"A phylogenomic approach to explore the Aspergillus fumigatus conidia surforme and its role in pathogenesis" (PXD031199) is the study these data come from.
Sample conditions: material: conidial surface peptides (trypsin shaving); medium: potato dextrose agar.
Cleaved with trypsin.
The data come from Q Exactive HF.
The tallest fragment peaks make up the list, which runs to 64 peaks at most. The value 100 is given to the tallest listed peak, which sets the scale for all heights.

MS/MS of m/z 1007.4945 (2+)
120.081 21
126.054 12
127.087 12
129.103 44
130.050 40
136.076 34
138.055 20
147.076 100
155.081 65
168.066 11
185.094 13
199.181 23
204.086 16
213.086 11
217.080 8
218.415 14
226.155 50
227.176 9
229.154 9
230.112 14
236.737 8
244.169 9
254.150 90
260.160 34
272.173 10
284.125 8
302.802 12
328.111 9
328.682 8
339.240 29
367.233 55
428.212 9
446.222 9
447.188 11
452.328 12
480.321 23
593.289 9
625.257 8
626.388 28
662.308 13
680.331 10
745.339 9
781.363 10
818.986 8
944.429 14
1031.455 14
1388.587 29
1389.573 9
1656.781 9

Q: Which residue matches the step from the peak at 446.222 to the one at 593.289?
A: The gap equals 147.067 and corresponds to phenylalanine (F), which has a residue mass of 147.068.

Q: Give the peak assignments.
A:
imm. F	120.081
y1-NH3	130.050
imm. Y	136.076
y1	147.076
internal PGV	254.150
y2	260.160
internal PGVL	367.233
b4-H2O	428.212
b4	446.222
b5	593.289
y6	626.388
b6-H2O	662.308
b6	680.331
b7	781.363
b8	944.429
b9	1031.455
b12	1388.587

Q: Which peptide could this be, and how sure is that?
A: KSETFSTYSDNQPGVLIQ [firm, 99%]

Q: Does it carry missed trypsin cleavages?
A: missed=1; after K1.

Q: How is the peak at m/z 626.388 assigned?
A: Peak m/z 626.388 -> y6: the last 6 residues (PGVLIQ), charge 1+.

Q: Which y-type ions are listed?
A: y1, y2 and y6.

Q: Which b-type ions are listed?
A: b4, b5, b6, b7, b8, b9 and b12.